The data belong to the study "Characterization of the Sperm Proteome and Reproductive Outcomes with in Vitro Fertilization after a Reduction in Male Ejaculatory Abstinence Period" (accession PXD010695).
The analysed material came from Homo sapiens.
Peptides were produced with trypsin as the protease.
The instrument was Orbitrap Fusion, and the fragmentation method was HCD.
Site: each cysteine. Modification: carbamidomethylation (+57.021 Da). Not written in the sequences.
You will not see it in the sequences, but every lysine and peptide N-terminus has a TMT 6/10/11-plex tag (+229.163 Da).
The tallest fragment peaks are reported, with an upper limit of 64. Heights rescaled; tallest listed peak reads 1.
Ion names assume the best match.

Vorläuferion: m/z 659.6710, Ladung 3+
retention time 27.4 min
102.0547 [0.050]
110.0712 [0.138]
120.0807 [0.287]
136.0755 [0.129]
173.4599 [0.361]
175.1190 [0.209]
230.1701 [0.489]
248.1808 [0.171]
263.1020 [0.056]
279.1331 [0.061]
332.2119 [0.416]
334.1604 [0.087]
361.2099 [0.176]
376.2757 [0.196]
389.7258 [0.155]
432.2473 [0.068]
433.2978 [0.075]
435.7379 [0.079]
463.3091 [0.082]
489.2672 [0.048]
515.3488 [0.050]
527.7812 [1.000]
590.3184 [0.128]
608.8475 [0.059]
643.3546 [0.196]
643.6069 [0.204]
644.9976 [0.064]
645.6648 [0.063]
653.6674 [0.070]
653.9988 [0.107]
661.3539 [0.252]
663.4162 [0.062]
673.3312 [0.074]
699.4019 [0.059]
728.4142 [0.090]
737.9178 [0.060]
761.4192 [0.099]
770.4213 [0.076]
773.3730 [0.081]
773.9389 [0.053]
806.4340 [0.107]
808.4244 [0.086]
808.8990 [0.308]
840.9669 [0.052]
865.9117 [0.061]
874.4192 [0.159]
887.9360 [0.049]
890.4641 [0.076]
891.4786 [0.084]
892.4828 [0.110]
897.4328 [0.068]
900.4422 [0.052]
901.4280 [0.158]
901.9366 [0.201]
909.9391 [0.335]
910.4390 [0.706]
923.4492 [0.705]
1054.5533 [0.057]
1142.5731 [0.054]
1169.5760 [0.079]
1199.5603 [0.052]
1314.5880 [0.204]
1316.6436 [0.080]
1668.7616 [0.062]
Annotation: 175.1190 (y1); 663.4162 (y3); 332.2119 (y3++); 389.7258 (y4++); 1054.5533 (y6); 527.7812 (y6++); 1169.5760 (y7); 1316.6436 (y8); 808.8990 (y12++); 361.2099 (b1); 432.2473 (b2); 489.2672 (b3); 590.3184 (b4); 661.3539 (b5); 808.4244 (b6); 923.4492 (b7); 1199.5603 (b9); 1314.5880 (b10); 515.3488 (y2-NH3); 761.4192 (y4-NH3); 890.4641 (y5-NH3); 653.6674 (precursor-H2O+++); 653.9988 (precursor-NH3+++); 263.1020 (int FD); 102.0547 (immonium E); 120.0807 (immonium F); 230.1701 (whole tag)
Candidates, best first:
1) MAGTAFDFEN[Deamidated]MKR (confidence 0.99)
PTMs: deamidation on N10 | Monoisotopic mass: 1975.9901 Da | Bonds covered: 10 of 12 | Measured neutral mass: 1975.991 Da | Residues the ladder does not order: F8-E9, M11-K12